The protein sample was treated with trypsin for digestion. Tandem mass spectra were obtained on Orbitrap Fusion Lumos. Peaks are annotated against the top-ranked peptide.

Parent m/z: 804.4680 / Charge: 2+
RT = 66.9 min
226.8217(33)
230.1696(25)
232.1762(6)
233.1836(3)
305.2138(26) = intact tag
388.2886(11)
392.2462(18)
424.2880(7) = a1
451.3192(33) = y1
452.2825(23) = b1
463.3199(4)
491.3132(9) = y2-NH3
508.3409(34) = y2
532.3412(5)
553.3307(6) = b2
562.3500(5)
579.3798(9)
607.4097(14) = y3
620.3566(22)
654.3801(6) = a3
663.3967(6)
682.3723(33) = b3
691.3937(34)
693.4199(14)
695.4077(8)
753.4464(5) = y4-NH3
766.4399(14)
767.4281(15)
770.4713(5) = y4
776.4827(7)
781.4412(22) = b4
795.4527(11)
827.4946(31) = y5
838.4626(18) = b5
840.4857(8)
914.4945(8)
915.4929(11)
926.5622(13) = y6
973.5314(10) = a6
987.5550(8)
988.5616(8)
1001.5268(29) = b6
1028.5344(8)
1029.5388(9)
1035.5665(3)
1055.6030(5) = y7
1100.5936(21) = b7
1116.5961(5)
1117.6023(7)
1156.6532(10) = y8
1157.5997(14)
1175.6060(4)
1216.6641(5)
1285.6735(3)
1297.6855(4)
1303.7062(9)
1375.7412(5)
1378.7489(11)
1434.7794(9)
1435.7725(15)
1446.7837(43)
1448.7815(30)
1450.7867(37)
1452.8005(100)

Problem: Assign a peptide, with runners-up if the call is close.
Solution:
1. [TMTpro]-FTEVGYVGK[TMTpro]: confident, 99%

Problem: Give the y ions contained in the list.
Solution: y1, y2, y3, y4, y5, y6, y7 and y8.

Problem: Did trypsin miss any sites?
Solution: It has none.

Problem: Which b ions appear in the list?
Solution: b1, b2, b3, b4, b5, b6 and b7.

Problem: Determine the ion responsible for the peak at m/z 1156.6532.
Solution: m/z 1156.6532 represents y8, namely the last 8 residues (TEVGYVGK), charge 1+.